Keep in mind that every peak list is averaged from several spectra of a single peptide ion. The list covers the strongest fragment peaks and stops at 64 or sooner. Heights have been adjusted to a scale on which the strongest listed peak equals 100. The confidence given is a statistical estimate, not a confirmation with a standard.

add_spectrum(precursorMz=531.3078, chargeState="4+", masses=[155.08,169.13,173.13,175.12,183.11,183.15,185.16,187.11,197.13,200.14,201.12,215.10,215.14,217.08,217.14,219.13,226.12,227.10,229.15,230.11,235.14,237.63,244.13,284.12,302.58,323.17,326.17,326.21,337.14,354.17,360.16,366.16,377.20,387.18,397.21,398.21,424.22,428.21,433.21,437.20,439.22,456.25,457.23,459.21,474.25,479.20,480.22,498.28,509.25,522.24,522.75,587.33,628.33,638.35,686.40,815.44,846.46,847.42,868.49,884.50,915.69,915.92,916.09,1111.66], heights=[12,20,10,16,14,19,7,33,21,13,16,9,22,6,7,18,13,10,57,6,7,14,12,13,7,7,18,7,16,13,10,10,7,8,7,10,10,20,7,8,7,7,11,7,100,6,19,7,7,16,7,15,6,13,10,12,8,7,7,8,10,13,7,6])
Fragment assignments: y1 175.12 | y3 377.20 | y4 474.25 | y4^2 237.63 | y5 587.33 | y6 686.40 | y7 815.44 | b4 456.25 | b10 1111.66 | y4-NH3 457.23 | b4-NH3 439.22 | b8-NH3 884.50 | a2 200.14 | PVE internal 326.17
Possible peptides:
1) QVDILGKFPLPVEVIPMAR, good, 90%
PTMs: none; Theoretical neutral mass: 2121.2020 Da; Source protein: Ribose-5-phosphate isomerase A (rpiA, P0A7Z0); Protein positions: 122-140; Residues whose order the peaks leave open: Q1-I4, L5-L10, P11-V12, M17-A18

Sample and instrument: The sample derives from Escherichia coli. The method of fragmentation was HCD.